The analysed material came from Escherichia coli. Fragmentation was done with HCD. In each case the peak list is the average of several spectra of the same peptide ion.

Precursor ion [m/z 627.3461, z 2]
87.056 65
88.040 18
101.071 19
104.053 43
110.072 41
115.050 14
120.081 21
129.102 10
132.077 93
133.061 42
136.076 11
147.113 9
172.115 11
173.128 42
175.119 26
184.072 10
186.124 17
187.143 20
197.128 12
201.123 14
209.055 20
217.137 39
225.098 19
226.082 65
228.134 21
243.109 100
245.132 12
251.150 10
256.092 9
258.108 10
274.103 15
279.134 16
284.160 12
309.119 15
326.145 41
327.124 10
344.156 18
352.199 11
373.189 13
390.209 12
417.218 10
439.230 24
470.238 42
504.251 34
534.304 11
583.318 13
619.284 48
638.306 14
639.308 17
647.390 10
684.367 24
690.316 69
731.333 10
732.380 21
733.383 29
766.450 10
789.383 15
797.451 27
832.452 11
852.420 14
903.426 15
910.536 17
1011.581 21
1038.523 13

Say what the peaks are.
133.061  y1
470.238  y4
583.318  y5
684.367  y6
797.451  y7
910.536  y8
1011.581  y9
243.109  b2
344.156  b3
115.050  y1-H2O
228.134  y2-H2O
225.098  b2-H2O
226.082  b2-NH3
326.145  b3-H2O
439.230  b4-H2O
766.450  b7-H2O
87.056  a1
352.199  int. TLH
101.071  immonium Q
110.072  immonium H

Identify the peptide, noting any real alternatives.
NQTLLTLHSLN
Est. probability: 99%
Could also be: -

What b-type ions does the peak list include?
b2 and b3.